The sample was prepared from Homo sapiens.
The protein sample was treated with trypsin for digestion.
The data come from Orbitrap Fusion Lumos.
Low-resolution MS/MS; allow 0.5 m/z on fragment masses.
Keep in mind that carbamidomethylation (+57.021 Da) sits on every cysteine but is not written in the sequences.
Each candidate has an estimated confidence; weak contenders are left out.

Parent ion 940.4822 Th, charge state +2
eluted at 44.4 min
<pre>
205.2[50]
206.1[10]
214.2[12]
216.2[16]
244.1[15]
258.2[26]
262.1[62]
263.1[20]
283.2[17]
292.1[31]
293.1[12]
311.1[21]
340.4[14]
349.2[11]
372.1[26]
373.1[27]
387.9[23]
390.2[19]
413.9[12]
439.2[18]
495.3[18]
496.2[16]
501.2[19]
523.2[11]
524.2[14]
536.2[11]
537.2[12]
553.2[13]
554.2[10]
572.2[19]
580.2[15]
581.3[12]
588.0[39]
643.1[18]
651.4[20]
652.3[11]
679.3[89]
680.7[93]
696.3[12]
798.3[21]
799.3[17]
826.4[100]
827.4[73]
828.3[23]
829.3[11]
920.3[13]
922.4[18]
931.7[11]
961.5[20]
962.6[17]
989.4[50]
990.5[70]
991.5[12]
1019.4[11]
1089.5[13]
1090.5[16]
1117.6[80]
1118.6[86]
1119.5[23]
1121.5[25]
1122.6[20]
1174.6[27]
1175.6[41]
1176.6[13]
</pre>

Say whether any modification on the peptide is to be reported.
No modifications to list.

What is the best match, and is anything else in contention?
KEQDSWSEAGGILFKGK, probability 0.95

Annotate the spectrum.
258.2 -> b2 | 501.2 -> b4 | 588.0 -> b5 or b11++ | 931.7 -> p-H2O++ | 990.5 -> b8 | 991.5 -> b8 isotope | 1118.6 -> b10 | 1119.5 -> b10 isotope | 1175.6 -> b11 | 1176.6 -> b11 isotope

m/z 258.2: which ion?
The peak at m/z 258.2 is assigned to b2, which represents the first 2 residues (KE), charge 1+.

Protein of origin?
Chromatin assembly factor 1 subunit A (CHAF1A, Q13111), residues 220 to 236.

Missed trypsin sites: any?
2; cleavage was missed after K1 and K15.

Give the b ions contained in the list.
b2, b4, b8, b10 and b11.